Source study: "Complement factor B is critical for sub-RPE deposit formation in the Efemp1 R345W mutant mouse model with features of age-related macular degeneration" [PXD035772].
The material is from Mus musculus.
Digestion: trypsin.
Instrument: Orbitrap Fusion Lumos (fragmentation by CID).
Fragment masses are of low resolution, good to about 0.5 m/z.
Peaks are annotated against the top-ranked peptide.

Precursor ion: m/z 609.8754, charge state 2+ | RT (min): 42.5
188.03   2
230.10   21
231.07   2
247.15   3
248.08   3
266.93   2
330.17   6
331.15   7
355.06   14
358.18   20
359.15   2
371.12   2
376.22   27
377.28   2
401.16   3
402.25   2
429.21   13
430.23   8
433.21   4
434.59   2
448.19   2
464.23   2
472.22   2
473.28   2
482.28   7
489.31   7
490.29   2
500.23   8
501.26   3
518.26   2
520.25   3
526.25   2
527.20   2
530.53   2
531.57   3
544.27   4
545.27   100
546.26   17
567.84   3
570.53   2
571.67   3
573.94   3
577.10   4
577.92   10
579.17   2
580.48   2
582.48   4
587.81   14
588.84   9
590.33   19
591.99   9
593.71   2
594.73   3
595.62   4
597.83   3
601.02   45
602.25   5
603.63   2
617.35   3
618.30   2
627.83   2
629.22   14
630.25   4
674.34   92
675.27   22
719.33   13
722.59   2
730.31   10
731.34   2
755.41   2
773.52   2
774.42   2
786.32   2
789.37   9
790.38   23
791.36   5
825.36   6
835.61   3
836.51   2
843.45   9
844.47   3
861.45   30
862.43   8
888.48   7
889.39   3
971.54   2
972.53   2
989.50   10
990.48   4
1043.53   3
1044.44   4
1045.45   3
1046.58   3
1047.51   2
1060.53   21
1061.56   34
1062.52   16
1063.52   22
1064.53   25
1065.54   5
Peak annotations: y1 376.22 | y2 489.31 | y3 590.33 | y4 719.33 | y5 790.38 | y6 861.45 | b1 358.18 | b2 429.21 | b3 500.23 | b4 629.22 | b5 730.31 | b6 843.45 | b3-H2O 482.28 | b6-H2O 825.36 | a1 330.17 | a2 401.16 | prec-H2O 2+ 601.02 | y1 iso1 377.28 | y2 iso1 490.29 | b3 iso1 501.26 | b4 iso1 630.25 | b5 iso1 731.34 | y5 iso1 791.36 | y6 iso1 862.43
Best hit: (tmt)-QAAETIK(tmt)
ID confidence: 99%
PTMs: a TMT 6/10/11-plex tag on the N-terminus and a TMT 6/10/11-plex tag on K7; Formula: C48[13C]8H97N11[15N]2O16; Calculated mass: 1217.7385 Da; Precursor mass error: -1.9 ppm; Share of listed intensity explained: 32%; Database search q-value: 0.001; Protein match: Myosin-3 (Myh3, P13541); Measured neutral mass: 1217.736 Da; Residues the ladder does not order: none